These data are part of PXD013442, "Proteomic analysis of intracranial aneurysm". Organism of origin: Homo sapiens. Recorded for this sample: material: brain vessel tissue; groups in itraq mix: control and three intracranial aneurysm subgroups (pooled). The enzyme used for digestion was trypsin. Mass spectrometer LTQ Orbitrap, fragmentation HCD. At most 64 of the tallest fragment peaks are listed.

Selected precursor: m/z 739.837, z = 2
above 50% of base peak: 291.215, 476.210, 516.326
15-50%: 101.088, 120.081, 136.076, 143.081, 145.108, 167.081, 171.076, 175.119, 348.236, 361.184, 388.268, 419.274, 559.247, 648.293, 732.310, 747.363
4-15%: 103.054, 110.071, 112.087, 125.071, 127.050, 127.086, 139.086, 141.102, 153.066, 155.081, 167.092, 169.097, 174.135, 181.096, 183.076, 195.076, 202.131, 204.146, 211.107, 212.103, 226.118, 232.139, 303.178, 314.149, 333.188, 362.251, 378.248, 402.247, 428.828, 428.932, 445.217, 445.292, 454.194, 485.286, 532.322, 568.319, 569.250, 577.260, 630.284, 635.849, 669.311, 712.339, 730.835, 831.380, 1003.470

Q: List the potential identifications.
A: [iTRAQ4plex]-SEDTAVYYC[Carbamidomethyl]AR, almost certain, 99%

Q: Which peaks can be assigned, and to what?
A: {"immonium R-NH3": 112.087, "immonium Y": 136.076, "intact tag": 145.108, "y1": 175.119, "a1": 204.146, "b1": 232.139, "a2": 333.188, "b2": 361.184, "b3": 476.210, "b4-H2O": 559.247, "y4": 569.250, "b4": 577.260, "b5-H2O": 630.284, "b5": 648.293, "precursor-H2O^2": 730.835, "y5": 732.310, "b6": 747.363, "y6": 831.380, "y8": 1003.470}

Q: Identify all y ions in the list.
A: y1, y4, y5, y6 and y8.